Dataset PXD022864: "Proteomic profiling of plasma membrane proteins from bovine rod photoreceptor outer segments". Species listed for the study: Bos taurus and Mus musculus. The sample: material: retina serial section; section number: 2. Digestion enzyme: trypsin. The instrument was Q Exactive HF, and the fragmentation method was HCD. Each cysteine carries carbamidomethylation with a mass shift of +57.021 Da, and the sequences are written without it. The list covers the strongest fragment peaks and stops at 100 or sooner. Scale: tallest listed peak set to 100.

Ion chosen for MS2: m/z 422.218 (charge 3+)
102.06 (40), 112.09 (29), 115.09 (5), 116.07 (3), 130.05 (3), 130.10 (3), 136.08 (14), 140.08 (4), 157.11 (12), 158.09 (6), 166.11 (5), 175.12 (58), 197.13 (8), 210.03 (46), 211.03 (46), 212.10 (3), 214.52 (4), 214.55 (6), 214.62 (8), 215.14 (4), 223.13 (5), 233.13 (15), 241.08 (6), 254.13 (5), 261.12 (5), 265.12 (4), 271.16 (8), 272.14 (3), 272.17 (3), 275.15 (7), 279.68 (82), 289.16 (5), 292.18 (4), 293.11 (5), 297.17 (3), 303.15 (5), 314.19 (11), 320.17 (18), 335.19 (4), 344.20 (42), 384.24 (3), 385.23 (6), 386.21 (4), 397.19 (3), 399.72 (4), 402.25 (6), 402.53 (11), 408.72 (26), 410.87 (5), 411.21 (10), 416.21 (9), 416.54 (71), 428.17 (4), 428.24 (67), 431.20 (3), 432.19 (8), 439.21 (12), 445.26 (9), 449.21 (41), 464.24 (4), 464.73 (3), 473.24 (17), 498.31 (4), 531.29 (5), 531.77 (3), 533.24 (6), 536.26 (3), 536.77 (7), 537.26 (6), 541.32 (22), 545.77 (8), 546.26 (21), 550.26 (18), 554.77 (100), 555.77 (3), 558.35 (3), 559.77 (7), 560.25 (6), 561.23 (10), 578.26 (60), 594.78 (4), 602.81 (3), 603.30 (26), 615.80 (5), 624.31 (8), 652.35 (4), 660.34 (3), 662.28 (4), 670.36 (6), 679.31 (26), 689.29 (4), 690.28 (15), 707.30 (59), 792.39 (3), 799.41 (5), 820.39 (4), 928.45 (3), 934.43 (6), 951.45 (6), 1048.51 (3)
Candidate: RYEEEINRR (secure, 99%)
Calculated monoisotopic mass: 1263.6320 Da
Intensity explained: 75%
Bonds covered: 8 of 8
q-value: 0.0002
Protein match: Keratin, type II cytoskeletal 71 (KRT71, Q148H5)
Observed mass: 1263.632 Da
Annotation:
ion	m/z
imm(E)	102.06
imm(R-NH3)	112.09
imm(Y)	136.08
y1-H2O	157.11
y1-NH3	158.09
y2²⁺	166.11
y1	175.12
y3-NH3²⁺	214.62
y3²⁺	223.13
YE-CO internal	265.12
y4-NH3²⁺	271.16
y4²⁺	279.68
a2	292.18
YE internal	293.11
b2-NH3	303.15
y2-NH3	314.19
b2	320.17
y5-H2O²⁺	335.19
y5²⁺	344.20
INR internal	384.24
y6-H2O²⁺	399.72
y6²⁺	408.72
precursor-H2O³⁺	416.21
precursor-NH3³⁺	416.54
y3-NH3	428.24
b3-H2O	431.20
b3-NH3	432.19
y3	445.26
b3	449.21
y7-H2O²⁺	464.24
y7-NH3²⁺	464.73
y7²⁺	473.24
b8-H2O²⁺	536.77
b8-NH3²⁺	537.26
y4-NH3	541.32
b8²⁺	545.77
y8-NH3²⁺	546.26
a4	550.26
y8²⁺	554.77
y4	558.35
b4-H2O	560.25
b4-NH3	561.23
b4	578.26
y5-NH3	670.36
a5	679.31
b5-H2O	689.29
b5-NH3	690.28
b5	707.30
a6	792.39
y6-NH3	799.41
b6	820.39
y7-NH3	928.45
b7	934.43